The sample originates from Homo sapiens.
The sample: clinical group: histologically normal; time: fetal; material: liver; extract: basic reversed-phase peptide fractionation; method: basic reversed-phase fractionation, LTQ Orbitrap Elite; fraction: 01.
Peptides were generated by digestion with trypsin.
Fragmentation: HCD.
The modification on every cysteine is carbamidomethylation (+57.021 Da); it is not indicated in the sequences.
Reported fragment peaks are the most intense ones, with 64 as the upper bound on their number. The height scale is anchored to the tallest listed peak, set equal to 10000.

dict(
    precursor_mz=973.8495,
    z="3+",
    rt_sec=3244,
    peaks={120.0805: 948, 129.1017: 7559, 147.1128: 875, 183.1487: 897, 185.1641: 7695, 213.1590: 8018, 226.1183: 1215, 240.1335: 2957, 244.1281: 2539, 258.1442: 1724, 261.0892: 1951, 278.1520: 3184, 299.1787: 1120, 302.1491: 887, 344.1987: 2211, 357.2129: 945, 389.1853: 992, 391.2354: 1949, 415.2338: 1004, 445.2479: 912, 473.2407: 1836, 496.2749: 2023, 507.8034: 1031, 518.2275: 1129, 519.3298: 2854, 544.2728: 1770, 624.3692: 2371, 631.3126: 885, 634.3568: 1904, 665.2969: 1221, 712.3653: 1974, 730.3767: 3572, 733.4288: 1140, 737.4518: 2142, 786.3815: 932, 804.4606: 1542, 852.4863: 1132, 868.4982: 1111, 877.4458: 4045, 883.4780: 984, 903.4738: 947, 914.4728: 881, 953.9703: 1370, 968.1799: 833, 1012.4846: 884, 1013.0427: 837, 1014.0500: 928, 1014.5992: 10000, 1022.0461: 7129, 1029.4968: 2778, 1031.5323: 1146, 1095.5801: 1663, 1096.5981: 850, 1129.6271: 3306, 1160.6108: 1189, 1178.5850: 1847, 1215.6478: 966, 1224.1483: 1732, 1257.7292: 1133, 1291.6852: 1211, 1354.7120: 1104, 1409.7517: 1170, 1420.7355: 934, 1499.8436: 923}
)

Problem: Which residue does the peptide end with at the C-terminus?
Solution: It is lysine (K).

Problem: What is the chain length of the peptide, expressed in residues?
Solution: Peptide length = 25 residues.

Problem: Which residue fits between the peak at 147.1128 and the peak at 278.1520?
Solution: Gap 131.0392: methionine (M), residue mass 131.0405.

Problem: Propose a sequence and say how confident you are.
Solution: VLMEKEFPGFLENQKDPLAVDKIMK (high, 99%)

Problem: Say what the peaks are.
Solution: 147.11 y1 | 278.15 y2 | 391.24 y3 | 519.33 y4 | 634.36 y5 | 733.43 y6 | 804.46 y7 | 1014.60 y9 | 507.80 y9(2+) | 1129.63 y10 | 1257.73 y11 | 1022.05 y18(2+) | 1095.58 y19(2+) | 1224.15 y21(2+) | 213.16 b2 | 344.20 b3 | 473.24 b4 | 730.38 b6 | 877.45 b7 | 1178.59 b10 | 129.10 y1-H2O | 1013.04 y18-H2O(2+) | 712.37 b6-H2O | 185.16 a2 | 445.25 a4 | 968.18 parent-NH3(3+) | 240.13 internal EK-H2O | 244.13 internal KD | 258.14 internal EK | 261.09 internal ME | 302.15 internal FPG | 357.21 internal DKI | 389.19 internal MEK | 415.23 internal PGFL | 496.27 internal PLAVD | 518.23 internal MEKE | 544.27 internal PGFLE | 624.37 internal PLAVDK | 120.08 immonium F

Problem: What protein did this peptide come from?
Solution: Protein S100-A10 (S100A10, P60903), residues 33 to 57.

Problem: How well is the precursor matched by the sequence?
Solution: The error is -0.7 ppm relative to the theoretical m/z of 973.8501.